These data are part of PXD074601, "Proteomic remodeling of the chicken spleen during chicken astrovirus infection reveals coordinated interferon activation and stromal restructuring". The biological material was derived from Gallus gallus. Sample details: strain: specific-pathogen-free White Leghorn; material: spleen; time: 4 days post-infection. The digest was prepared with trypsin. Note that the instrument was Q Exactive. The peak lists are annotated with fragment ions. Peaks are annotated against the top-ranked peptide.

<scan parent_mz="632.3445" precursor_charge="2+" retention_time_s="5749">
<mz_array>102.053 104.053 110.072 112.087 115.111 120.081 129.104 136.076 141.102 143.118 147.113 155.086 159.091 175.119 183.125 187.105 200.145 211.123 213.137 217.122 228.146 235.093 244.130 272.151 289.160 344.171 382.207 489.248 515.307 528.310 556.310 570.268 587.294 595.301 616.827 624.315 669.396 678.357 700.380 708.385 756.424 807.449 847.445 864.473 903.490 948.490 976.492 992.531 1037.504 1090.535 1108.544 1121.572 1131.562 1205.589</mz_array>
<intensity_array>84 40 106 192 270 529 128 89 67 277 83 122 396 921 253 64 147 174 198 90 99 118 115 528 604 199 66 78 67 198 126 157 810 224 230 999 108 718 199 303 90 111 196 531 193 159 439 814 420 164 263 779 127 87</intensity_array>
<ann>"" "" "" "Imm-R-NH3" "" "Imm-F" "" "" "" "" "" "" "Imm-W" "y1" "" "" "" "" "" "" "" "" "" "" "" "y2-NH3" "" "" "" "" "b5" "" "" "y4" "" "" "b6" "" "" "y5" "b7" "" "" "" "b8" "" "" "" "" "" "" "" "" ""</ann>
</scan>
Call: KEQGIISFWR 99%
PTMs: none; Monoisotopic mass: 1262.6772 Da; Explained intensity: 23%; From protein: ADP/ATP translocase (SLC25A4, Q5ZMJ6); Location: 63-72; Specificity: one end was not made by the enzyme; Stretches of unproven order: K1-I5